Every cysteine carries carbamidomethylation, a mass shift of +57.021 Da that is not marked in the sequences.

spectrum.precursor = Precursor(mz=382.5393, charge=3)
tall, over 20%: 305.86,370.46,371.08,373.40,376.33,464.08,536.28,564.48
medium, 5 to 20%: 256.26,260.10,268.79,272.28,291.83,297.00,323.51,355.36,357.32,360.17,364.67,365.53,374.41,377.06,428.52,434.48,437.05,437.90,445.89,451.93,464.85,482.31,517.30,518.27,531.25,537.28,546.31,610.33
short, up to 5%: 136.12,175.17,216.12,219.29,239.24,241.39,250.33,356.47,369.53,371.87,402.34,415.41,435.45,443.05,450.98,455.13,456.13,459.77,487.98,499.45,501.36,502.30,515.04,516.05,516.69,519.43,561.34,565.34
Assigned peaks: Y immonium at 136.12 | y1 at 175.17 | b2 at 256.26 | y2 at 272.28 | b5++ at 305.86 | y3 at 373.40 | y3 iso1 at 374.41 | b7++ at 437.90 | y7++ at 445.89 | b4 at 482.31 | y4 at 536.28 | y4 iso1 at 537.28 | b5 at 610.33
First choice: VRPEQYTPR 99%
PTMs: none; Formula: C50H80N16O15; Monoisotopic mass: 1144.5989 Da; Cleavages seen: 6 of 8; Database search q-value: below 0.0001; Observed mass: 1144.596 Da

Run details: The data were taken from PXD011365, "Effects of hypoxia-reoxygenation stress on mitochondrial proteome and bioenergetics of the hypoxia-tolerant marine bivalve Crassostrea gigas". The origin of the sample is Magallana gigas. The sample: material: gill mitochondria; extract: phosphoprotein-enriched mitochondrial proteins. Digestion of the proteins employed trypsin. Fragment tolerance: 0.5 m/z.